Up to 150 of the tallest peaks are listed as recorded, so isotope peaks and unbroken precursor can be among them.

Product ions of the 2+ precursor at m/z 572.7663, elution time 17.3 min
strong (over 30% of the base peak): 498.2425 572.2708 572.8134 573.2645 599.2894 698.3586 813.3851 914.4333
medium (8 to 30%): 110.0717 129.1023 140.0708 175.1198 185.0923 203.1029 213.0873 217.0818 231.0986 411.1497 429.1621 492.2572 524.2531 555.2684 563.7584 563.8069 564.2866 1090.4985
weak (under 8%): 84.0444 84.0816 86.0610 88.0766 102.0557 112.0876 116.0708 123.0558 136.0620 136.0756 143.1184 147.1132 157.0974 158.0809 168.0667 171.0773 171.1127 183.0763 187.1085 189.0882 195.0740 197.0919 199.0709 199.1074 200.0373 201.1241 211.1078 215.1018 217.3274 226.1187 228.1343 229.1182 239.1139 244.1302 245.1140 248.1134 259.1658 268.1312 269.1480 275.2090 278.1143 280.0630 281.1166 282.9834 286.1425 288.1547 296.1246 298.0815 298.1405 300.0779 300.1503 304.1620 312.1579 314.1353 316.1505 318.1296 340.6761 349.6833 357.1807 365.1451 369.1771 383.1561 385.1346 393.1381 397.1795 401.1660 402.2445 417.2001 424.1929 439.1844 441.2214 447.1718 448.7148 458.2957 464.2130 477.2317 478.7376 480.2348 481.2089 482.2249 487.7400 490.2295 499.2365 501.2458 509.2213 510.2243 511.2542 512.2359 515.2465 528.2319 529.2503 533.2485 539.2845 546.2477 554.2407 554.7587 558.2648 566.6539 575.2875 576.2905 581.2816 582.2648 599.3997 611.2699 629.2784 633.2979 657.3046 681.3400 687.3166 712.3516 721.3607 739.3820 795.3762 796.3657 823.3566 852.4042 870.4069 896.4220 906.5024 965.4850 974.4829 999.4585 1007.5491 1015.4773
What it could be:
1) ETTDVTGHER (confidence 99%)
PTMs: none
Calculated mass: 1143.5156 Da
Bonds covered: 9 of 9
Organism: Homo sapiens
Precursor neutral mass: 1143.518 Da
Assigned peaks:
mz,ion
599.2894,y5
914.4333,y8
813.3851,y7
498.2425,y4
698.3586,y6
175.1198,y1
429.1621,b4-H2O
110.0717,H immonium
213.0873,b2-H2O
203.1029,a2
217.0818,int(TD)
231.0986,b2
563.7584,precursor-H2O(2+)
441.2214,y3
304.1620,y2
314.1353,b3-H2O
448.7148,y8-H2O(2+)
349.6833,y6(2+)
300.1503,y5(2+)
1015.4773,y9
187.1085,int(DV-CO)
582.2648,y5-NH3
84.0444,E-H2O immonium
447.1718,b4
102.0557,a1
499.2365,y9-H2O(2+)
201.1241,int(VT)
112.0876,R-NH3 immonium
581.2816,y5-H2O
316.1505,int(TDV)
796.3657,y7-NH3
189.0882,int(TD-CO)
199.0709,int(TD-H2O)
424.1929,y3-NH3
318.1296,int(TTD)
528.2319,b5-H2O
896.4220,y8-H2O
215.1018,int(DV)
823.3566,b8-H2O
795.3762,y7-H2O
629.2784,b6-H2O
340.6761,y6-H2O(2+)
417.2001,int(TTDV)
480.2348,y4-H2O
298.1405,int(TDV-H2O)

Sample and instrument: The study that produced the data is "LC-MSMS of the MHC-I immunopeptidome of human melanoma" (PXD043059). Source species: Homo sapiens. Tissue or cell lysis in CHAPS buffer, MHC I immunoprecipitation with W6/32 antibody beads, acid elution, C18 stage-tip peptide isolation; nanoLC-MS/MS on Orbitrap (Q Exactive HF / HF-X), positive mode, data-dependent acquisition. Recorded for this sample: extract: MHC class I immunoprecipitated peptides. Peptides analyzed as is, no protease digest.